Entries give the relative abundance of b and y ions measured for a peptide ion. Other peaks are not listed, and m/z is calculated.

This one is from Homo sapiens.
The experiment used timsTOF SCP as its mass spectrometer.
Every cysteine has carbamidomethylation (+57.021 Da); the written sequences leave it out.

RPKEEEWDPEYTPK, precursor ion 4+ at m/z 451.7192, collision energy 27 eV
244.166 : 743 <y2>
319.163 : 750 <y5 2+>
345.213 : 426 <y3>
425.203 : 898 <y7 2+>
478.235 : 1000 <b7 2+>
508.277 : 602 <y4>
535.749 : 554 <b8 2+>
640.341 : 683 <b5>
734.372 : 459 <y6>
769.384 : 236 <b6>
1070.490 : 263 <b8>

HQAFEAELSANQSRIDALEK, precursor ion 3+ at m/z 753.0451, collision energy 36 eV
266.125 : 1000 <b2>
389.239 : 591 <y3>
407.180 : 497 <b7 2+>
460.277 : 329 <y4>
484.230 : 369 <b4>
613.273 : 443 <b5>
666.349 : 906 <y12 2+>
684.310 : 939 <b6>
813.353 : 335 <b7>
926.437 : 483 <b8>
931.521 : 443 <y8>
960.987 : 570 <y17 2+>
996.505 : 611 <y18 2+>
1060.535 : 362 <y19 2+>

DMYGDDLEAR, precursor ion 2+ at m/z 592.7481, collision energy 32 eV
246.156 : 231 <y2>
247.075 : 202 <b2>
375.199 : 576 <y3>
410.138 : 131 <b3>
467.159 : 181 <b4>
488.283 : 1000 <y4>
582.186 : 229 <b5>
603.310 : 976 <y5>
697.213 : 217 <b6>
718.337 : 729 <y6>
775.358 : 964 <y7>
810.297 : 288 <b7>
938.421 : 647 <y8>

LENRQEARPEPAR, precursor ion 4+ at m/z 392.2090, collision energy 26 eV
285.156 : 220 <y5 2+>
321.172 : 166 <b5 2+>
343.209 : 682 <y3>
357.177 : 278 <b3>
363.206 : 298 <y6 2+>
398.725 : 652 <y7 2+>
463.246 : 625 <y8 2+>
472.251 : 141 <y4>
513.278 : 188 <b4>
527.275 : 668 <y9 2+>
569.304 : 1000 <y5>
641.337 : 253 <b5>
770.379 : 141 <b6>
796.442 : 139 <y7>
841.416 : 105 <b7>

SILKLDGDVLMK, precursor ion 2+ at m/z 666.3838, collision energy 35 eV
278.153 : 1000 <y2>
314.207 : 342 <b3>
391.237 : 483 <y3>
442.302 : 283 <b4>
490.306 : 639 <y4>
555.386 : 312 <b5>
605.333 : 59 <y5>
662.354 : 610 <y6>
670.413 : 502 <b6>
727.435 : 424 <b7>
777.381 : 454 <y7>
842.462 : 527 <b8>
890.465 : 712 <y8>
941.530 : 234 <b9>
1018.560 : 259 <y9>
1054.614 : 102 <b10>
1131.644 : 424 <y10>

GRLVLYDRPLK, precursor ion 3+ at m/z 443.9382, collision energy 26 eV
257.179 : 1000 <y4 2+>
260.197 : 333 <y2>
327.214 : 903 <b3>
396.224 : 591 <y6 2+>
426.282 : 925 <b4>
539.366 : 828 <b5>
628.378 : 538 <y5>
791.441 : 968 <y6>
817.457 : 473 <b7>

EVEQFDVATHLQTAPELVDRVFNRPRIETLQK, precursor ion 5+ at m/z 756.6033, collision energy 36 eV
275.171 : 1000 <y2>
358.161 : 738 <b3>
486.219 : 680 <b4>
492.795 : 787 <y8 2+>
570.846 : 204 <y9 2+>
828.986 : 340 <y13 2+>

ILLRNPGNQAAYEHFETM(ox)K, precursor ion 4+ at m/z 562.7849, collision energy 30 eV
227.175 : 559 <b2>
294.148 : 424 <y2>
404.687 : 629 <y6 2+>
439.764 : 559 <b8 2+>
496.361 : 271 <b4>
524.238 : 494 <y4>
539.312 : 429 <b10 2+>
586.258 : 929 <y9 2+>
610.404 : 547 <b5>
621.777 : 459 <y10 2+>
671.307 : 318 <y5>
685.806 : 294 <y11 2+>
771.338 : 1000 <y13 2+>
808.366 : 559 <y6>
819.865 : 688 <y14 2+>
937.408 : 294 <y7>
954.937 : 670 <y16 2+>
1100.472 : 577 <y8>
1171.509 : 229 <y9>